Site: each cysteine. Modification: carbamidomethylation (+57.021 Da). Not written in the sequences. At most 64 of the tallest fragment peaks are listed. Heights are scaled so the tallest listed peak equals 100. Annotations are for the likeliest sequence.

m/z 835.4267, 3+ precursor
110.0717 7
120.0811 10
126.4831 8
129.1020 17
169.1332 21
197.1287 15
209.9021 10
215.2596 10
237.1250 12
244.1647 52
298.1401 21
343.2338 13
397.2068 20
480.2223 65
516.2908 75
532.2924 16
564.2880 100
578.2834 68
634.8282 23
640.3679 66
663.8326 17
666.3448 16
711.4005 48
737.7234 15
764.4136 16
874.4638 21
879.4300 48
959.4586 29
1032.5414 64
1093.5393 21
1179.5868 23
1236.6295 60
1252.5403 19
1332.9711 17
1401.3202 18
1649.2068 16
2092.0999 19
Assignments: 110.0717 [imm H]; 120.0811 [imm F]; 129.1020 [y1-H2O]; 169.1332 [int. PV-CO]; 197.1287 [int. PV]; 244.1647 [y2]; 298.1401 [int. PAE]; 343.2338 [y3]; 397.2068 [int. PAEV]; 480.2223 [b8²⁺]; 578.2834 [b10²⁺]; 634.8282 [b11²⁺]; 640.3679 [y6]; 666.3448 [y13-H2O²⁺]; 711.4005 [y7]; 764.4136 [y15-H2O²⁺]; 874.4638 [y8]; 959.4586 [b8]; 1032.5414 [y10]; 1179.5868 [y11]; 1236.6295 [y12]
Hits:
* KLNDGHFM(+15.99)PVLGFGTYAPAEVPK (very likely)
Chemical formula: C116H174N28O32S | Calculated mass: 2503.2570 Da | Bond coverage: 10 of 22 | Residues whose order the peaks leave open: K1-M8, P9-V10, G14-T15, P18-E20, P22-K23

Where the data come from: The specimen is from Homo sapiens. How were the ions fragmented? By HCD.